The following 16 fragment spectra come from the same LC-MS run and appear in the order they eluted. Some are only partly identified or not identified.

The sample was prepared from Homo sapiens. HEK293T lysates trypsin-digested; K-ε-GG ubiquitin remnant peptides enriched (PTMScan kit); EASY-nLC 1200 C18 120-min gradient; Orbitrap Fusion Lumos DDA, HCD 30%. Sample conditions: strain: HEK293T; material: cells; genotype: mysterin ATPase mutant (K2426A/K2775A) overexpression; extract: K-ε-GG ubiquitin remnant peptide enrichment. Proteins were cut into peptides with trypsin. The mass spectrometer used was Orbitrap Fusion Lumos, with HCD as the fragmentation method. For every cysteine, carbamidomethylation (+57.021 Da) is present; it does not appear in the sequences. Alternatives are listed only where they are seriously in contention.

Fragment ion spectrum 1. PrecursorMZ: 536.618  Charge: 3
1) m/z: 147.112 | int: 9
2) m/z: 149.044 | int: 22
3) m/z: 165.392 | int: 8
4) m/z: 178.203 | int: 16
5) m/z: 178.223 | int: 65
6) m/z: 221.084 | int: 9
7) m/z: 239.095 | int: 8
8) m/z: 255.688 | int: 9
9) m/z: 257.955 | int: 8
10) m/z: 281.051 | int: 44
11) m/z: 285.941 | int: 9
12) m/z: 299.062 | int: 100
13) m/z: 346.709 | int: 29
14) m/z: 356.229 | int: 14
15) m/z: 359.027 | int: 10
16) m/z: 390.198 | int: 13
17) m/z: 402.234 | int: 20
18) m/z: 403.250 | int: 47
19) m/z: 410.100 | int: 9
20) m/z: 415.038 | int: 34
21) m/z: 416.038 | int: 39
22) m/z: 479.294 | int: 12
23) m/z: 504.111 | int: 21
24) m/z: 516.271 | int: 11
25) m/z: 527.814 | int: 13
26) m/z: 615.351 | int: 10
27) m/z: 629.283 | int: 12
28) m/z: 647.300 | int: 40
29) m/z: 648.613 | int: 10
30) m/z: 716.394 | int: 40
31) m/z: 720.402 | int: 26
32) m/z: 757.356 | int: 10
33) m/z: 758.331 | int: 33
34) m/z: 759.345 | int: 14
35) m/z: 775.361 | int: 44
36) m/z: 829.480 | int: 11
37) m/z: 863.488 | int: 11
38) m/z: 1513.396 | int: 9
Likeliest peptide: K[+114.0429]VSKYIQEQNEK (confidence 60%); else KVSK[+114.0429]YIQEQNEK (confidence 30%)
The site of the modification is ambiguous.
Fragment annotation (best match): 147.11 -> y1 +K; 390.20 -> y3 +NE; 647.30 -> y5 +EQ; 775.36 -> y6 +Q; 720.40 -> b5; 629.28 -> y5-H2O; 758.33 -> y6-NH3

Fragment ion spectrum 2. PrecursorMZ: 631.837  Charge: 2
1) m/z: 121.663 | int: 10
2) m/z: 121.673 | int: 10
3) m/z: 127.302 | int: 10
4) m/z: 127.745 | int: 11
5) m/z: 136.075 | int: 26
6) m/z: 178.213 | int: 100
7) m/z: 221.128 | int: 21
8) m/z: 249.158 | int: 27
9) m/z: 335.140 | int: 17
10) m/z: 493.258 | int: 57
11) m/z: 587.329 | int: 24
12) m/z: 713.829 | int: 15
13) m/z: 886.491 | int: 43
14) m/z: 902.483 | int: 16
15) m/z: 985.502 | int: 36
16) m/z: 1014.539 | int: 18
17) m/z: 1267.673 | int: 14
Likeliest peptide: TFQGK[+114.0429]PIMAR (confidence 90%)
Molecular formula: C55H91N17O15S
Theoretical neutral mass: 1261.6601 Da
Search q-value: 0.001
Fragment annotation: 587.33 -> y5; 1014.54 -> y8 +QGK[+114.0429]; 886.49 -> b7; 221.13 -> a2

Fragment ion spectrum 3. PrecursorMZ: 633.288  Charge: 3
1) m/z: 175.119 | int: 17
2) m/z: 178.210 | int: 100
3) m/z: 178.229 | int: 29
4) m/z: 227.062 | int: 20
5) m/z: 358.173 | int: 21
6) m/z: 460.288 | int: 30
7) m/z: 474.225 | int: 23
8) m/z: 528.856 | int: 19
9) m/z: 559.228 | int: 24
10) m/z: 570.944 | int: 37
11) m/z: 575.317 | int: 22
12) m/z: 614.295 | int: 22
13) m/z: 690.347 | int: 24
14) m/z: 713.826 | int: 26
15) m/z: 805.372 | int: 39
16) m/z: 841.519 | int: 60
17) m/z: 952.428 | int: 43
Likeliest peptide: GDGK[+114.0429]WCKFDDDVVSR (confidence 65%); else GDGKWCK[+114.0429]FDDDVVSR (confidence 35%)
The site of the modification is ambiguous.
Fragment annotation (best match): 175.12 -> y1 +R; 460.29 -> y4 +VVS; 575.32 -> y5 +D; 690.35 -> y6 +D; 805.37 -> y7 +D; 952.43 -> y8 +F; 713.83 -> y11(2+) +WCK

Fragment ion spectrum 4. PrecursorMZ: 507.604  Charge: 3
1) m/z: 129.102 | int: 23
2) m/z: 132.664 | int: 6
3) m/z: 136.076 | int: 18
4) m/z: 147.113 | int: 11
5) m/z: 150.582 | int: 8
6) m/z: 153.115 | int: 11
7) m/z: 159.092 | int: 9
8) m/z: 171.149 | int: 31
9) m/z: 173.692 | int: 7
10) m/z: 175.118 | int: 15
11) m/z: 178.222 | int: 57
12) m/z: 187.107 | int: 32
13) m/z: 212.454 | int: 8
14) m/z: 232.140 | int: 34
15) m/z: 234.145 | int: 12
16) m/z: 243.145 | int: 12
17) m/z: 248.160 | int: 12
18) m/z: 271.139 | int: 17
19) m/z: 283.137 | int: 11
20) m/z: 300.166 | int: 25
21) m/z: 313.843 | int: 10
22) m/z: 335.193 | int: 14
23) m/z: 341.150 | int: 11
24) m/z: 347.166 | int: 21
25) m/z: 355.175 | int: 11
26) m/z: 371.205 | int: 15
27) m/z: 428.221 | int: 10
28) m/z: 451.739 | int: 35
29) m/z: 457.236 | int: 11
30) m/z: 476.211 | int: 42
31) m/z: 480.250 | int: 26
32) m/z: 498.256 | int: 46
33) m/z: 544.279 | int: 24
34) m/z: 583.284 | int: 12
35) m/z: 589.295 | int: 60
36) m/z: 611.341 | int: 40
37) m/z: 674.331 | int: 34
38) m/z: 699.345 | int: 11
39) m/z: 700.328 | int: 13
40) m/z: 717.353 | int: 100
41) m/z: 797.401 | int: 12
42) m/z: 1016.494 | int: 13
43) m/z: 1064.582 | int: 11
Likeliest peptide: DVK[+114.0429]PENLLYTSK (confidence 99%)
Molecular formula: C67H109N17O23
Theoretical neutral mass: 1519.7882 Da
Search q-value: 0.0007
Fragment annotation: 147.11 -> y1 +K; 234.15 -> y2 +S; 335.19 -> y3 +T; 498.26 -> y4 +Y; 611.34 -> y5 +L; 457.24 -> b3 +DVK[+114.0429]; 129.10 -> y1-H2O; 159.09 -> y3-H2O(2+); 480.25 -> y4-H2O; 187.11 -> a2; 583.28 -> int. K[+114.0429]PEN; 136.08 -> immonium Y

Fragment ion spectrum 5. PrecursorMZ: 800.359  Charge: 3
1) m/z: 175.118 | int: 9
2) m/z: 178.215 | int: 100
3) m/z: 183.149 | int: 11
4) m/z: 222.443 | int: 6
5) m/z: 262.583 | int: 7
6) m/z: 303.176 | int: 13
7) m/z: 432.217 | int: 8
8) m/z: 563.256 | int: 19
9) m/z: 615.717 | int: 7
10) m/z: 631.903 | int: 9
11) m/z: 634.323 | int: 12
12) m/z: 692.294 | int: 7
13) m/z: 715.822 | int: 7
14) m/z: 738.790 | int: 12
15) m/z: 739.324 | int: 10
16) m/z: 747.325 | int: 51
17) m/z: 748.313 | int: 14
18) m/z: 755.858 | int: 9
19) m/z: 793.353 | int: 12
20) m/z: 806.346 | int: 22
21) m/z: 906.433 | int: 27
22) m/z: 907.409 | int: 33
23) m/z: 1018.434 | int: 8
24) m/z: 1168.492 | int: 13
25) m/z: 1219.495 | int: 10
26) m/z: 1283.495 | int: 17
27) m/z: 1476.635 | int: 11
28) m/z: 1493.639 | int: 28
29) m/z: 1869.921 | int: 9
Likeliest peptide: SGQDYK[+114.0429]IPIDNM[+15.9949]TNEMEQR (confidence 99%)
Molecular formula: C97H155N29O38S2
Theoretical neutral mass: 2398.0529 Da
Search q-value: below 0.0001
Fragment annotation: 175.12 -> y1 +R; 303.18 -> y2 +Q; 432.22 -> y3 +E; 563.26 -> y4 +M; 692.29 -> y5 +E; 806.35 -> y6 +N; 907.41 -> y7 +T; 1168.49 -> y9 +NM[+15.9949]; 1283.50 -> y10 +D; 1493.64 -> y12 +PI; 747.33 -> y12(2+); 793.35 -> b6; 906.43 -> b7 +I; 1219.50 -> y10-CH4SO; 1476.64 -> y12-NH3; 634.32 -> int. DYK[+114.0429]I

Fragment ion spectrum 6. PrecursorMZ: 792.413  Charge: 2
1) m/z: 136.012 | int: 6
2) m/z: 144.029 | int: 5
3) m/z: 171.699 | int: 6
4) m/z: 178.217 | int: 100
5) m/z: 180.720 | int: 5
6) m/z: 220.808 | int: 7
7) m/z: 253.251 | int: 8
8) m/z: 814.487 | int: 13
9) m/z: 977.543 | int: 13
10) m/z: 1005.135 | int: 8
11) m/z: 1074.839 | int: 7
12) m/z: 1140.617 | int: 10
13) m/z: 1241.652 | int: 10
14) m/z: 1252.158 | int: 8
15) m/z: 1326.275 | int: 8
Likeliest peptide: DVQTYYGQVLK[+114.0429]R (confidence 90%)
Molecular formula: C70H110N20O22
Theoretical neutral mass: 1582.8104 Da
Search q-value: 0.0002
Fragment annotation: 814.49 -> y6; 977.54 -> y7 +Y; 1140.62 -> y8 +Y; 1241.65 -> y9 +T

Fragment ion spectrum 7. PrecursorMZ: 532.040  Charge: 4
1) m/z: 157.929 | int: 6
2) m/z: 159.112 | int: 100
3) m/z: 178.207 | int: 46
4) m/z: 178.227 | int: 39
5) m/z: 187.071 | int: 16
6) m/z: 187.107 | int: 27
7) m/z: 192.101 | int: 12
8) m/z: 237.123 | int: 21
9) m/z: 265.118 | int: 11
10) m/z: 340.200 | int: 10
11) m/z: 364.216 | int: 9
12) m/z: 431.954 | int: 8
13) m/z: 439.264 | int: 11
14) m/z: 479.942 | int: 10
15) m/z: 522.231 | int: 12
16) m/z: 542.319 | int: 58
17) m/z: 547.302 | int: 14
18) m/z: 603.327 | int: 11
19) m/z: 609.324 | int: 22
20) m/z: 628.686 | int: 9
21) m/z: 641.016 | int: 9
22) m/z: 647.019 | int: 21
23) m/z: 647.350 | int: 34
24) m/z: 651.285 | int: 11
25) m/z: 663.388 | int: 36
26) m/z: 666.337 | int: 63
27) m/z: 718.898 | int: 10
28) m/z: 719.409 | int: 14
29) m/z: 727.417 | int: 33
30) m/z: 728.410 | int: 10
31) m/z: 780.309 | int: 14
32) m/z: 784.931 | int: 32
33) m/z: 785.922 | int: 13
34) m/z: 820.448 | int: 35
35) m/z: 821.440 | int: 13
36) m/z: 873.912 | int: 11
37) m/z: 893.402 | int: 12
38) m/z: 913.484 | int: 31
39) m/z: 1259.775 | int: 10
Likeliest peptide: SVLGEADQK[+114.0429]GSLVAPDRLR (confidence 90%)
Molecular formula: C89H153N29O31
Theoretical neutral mass: 2124.1287 Da
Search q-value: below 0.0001
Fragment annotation: 727.42 -> y6; 364.22 -> y6(2+); 542.32 -> y10(2+); 663.39 -> y11(2+) +K[+114.0429]; 784.93 -> y13(2+) +DQ; 820.45 -> y14(2+) +A; 547.30 -> y14(3+); 913.48 -> y16(2+) +GE; 609.32 -> y16(3+); 647.02 -> y17(3+) +L; 187.11 -> b2 +SV; 718.90 -> y12-NH3(2+); 159.11 -> a2; 187.07 -> int. GE; 647.35 -> y17(3+) iso1

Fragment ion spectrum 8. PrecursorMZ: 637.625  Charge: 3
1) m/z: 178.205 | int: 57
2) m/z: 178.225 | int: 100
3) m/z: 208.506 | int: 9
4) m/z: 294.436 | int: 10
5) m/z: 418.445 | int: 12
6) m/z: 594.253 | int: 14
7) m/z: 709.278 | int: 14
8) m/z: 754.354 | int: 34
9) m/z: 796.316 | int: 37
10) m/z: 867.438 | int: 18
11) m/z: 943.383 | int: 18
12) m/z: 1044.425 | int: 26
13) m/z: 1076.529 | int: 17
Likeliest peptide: SK[+114.0429]GYGFITFSDSECAK (confidence 90%)
Molecular formula: C83H123N21O29S
Theoretical neutral mass: 1909.8516 Da
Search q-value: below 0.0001
Fragment annotation: 594.25 -> y5; 709.28 -> y6 +D; 796.32 -> y7 +S; 943.38 -> y8 +F; 1044.43 -> y9 +T; 754.35 -> b6; 867.44 -> b7 +I

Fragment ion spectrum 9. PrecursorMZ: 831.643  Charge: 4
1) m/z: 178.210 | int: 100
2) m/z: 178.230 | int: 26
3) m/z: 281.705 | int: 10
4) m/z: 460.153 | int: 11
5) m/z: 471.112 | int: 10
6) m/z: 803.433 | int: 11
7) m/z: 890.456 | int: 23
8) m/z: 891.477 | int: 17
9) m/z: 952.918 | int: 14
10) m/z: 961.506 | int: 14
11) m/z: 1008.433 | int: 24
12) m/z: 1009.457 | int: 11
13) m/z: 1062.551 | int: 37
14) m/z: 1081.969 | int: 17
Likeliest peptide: GHGDSVDQLCWHPSNPDLFVTASGDK[+114.0429]TIR (confidence 60%)
Fragment annotation: 803.43 -> y6; 890.46 -> y7 +S; 961.51 -> y8 +A; 1062.55 -> y9 +T; 1008.43 -> b18(2+); 1081.97 -> b19(2+) +F

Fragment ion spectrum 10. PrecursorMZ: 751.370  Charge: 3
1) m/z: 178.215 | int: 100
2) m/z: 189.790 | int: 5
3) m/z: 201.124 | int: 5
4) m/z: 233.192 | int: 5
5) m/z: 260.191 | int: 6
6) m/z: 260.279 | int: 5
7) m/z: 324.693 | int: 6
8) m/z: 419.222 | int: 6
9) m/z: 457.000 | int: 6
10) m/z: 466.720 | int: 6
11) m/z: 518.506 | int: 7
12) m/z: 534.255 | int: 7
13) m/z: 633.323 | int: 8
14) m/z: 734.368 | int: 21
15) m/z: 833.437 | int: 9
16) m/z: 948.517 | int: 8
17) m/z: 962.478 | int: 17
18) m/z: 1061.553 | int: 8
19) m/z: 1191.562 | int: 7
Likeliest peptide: K[+114.0429]NWFGPSPYVEVTVDGQSK (confidence 90%)
Molecular formula: C102H150N26O32
Theoretical neutral mass: 2251.0909 Da
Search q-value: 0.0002
Fragment annotation: 419.22 -> y4; 534.26 -> y5 +D; 633.32 -> y6 +V; 734.37 -> y7 +T; 833.44 -> y8 +V; 962.48 -> y9 +E; 1061.55 -> y10 +V; 1191.56 -> b9

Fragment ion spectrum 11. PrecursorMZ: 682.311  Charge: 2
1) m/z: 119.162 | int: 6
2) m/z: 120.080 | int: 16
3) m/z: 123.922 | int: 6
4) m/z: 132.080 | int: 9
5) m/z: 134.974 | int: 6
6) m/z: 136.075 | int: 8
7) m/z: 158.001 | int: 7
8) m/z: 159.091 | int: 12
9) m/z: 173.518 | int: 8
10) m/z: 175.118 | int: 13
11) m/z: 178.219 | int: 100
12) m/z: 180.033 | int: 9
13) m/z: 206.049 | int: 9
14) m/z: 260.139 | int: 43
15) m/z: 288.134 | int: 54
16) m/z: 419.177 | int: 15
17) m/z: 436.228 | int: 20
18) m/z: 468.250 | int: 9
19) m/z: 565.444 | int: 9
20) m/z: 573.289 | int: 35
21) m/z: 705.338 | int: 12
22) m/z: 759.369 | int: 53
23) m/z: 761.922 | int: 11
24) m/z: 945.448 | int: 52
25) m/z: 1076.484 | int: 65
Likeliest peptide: TWMWWHNFR (confidence 99%)
Molecular formula: C67H82N18O12S
Theoretical neutral mass: 1362.6080 Da
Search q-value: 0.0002
Fragment annotation: 175.12 -> y1 +R; 436.23 -> y3 +NF; 573.29 -> y4 +H; 759.37 -> y5 +W; 945.45 -> y6 +W; 1076.48 -> y7 +M; 288.13 -> b2 +TW; 419.18 -> b3 +M; 260.14 -> a2; 120.08 -> immonium F; 159.09 -> immonium W

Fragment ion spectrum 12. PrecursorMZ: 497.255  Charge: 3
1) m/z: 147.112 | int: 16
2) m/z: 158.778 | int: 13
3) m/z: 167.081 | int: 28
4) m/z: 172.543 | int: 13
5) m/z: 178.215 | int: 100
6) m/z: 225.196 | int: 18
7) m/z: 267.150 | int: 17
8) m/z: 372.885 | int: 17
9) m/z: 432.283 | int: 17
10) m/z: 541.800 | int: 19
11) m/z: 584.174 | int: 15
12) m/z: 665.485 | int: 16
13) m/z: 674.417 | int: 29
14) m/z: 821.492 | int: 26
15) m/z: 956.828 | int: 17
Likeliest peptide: EMFGGFFK[+114.0429]SVVK (confidence 90%)
Molecular formula: C70H104N16O18S
Theoretical neutral mass: 1488.7435 Da
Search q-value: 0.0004
Fragment annotation: 147.11 -> y1 +K; 432.28 -> y4 +SVV; 674.42 -> y5 +K[+114.0429]; 821.49 -> y6 +F; 541.80 -> y9(2+) +GGF

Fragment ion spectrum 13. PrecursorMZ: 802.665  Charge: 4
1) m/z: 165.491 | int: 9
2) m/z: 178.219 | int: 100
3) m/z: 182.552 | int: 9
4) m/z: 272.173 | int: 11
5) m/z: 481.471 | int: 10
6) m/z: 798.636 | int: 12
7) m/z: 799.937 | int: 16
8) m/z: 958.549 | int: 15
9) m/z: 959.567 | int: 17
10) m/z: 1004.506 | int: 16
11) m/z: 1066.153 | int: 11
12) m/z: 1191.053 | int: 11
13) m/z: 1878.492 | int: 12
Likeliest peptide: GIYKDDIAQVDYVEPSQNTISLK[+114.0429]MIPR (confidence 60%)
Fragment annotation: 272.17 -> y2 +PR; 958.55 -> y7; 799.94 -> y13(2+); 1004.51 -> b9

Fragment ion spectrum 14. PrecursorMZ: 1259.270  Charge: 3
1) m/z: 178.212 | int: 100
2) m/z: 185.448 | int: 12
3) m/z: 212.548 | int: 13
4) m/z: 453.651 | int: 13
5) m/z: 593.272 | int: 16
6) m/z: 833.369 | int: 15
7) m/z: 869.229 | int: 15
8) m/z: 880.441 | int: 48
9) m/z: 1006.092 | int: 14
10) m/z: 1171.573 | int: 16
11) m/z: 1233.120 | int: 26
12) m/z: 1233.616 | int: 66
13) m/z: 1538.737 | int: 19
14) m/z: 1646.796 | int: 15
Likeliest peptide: SQEDPYLSIYDPPVPDFTIM[+15.9949]K[+114.0429]TEVPGSVTEYK (confidence 60%)
Fragment annotation: 880.44 -> y8; 1233.12 -> y21(2+); 833.37 -> b7; 1233.62 -> y21(2+) iso1

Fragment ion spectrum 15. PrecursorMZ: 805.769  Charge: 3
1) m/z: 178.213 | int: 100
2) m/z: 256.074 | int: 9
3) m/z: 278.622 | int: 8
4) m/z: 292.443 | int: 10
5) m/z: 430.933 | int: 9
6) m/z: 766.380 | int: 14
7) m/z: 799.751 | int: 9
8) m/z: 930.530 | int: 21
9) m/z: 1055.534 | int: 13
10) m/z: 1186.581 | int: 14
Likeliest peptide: KDQVELVENMVTVGK[+114.0429]TILER (confidence 60%)
Fragment annotation: 930.53 -> y7; 1055.53 -> b9; 1186.58 -> b10 +M; 799.75 -> parent-H2O(3+)

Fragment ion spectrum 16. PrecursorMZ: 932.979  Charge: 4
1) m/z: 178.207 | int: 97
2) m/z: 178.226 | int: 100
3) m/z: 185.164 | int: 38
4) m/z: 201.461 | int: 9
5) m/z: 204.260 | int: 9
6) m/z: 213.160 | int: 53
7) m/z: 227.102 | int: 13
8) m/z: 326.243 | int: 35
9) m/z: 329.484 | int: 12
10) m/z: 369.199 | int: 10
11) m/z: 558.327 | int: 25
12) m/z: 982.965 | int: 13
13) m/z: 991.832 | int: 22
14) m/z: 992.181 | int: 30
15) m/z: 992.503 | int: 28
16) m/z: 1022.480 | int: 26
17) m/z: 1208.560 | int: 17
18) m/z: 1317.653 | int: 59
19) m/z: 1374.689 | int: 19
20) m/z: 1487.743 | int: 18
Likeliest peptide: VLIVSEDPELPYMRPPLSK[+114.0429]ELWFSDDPNVTK (confidence 60%)
Fragment annotation: 558.33 -> y5; 1022.48 -> y9; 1208.56 -> y10 +W; 1317.65 -> y21(2+); 991.83 -> y24(3+) +PEL; 213.16 -> b2 +VL; 326.24 -> b3 +I; 185.16 -> a2; 227.10 -> int. PE